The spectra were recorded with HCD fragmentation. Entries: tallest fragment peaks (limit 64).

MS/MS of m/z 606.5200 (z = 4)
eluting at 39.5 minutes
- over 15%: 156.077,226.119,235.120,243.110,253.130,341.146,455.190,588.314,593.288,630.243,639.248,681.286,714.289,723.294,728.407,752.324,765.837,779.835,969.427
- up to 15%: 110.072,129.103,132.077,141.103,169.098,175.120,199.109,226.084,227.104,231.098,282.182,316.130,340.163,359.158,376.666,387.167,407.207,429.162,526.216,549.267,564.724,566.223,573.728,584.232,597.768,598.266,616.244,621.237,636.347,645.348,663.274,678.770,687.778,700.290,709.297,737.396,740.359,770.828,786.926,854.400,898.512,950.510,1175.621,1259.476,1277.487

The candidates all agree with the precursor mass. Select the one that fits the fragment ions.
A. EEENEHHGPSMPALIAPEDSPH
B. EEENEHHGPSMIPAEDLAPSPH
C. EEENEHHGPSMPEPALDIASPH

Answer A: EEENEHHGPSMPALIAPEDSPH. b and y ions matched in the spectrum: 15 for A, 7 for B and 7 for C.

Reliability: 0.99
Peak identities: {"b13 2+": 723.294, "y6": 681.286, "y6 2+": 341.146, "b14 2+": 779.835, "b13-H2O 2+": 714.289, "y2": 253.130, "b11-H2O 2+": 630.243, "y7": 752.324, "b11 2+": 639.248, "y1": 156.077, "y2-H2O": 235.120, "y4": 455.190, "b14-H2O 2+": 770.828, "y5": 584.232, "int. PA": 169.098, "y3": 340.163, "b11": 1277.487, "b12 2+": 687.778, "b10-H2O 2+": 564.724, "y7 2+": 376.666, "b11-H2O": 1259.476, "int. PAL": 282.182, "y5-H2O": 566.223, "int. PEDS": 429.162, "imm H": 110.072, "a2": 231.098, "int. PA-CO": 141.103, "b10 2+": 573.728, "b12-H2O 2+": 678.770, "int. PE-CO": 199.109, "int. PE": 227.104, "int. PEDSP": 526.216, "y6-H2O": 663.274}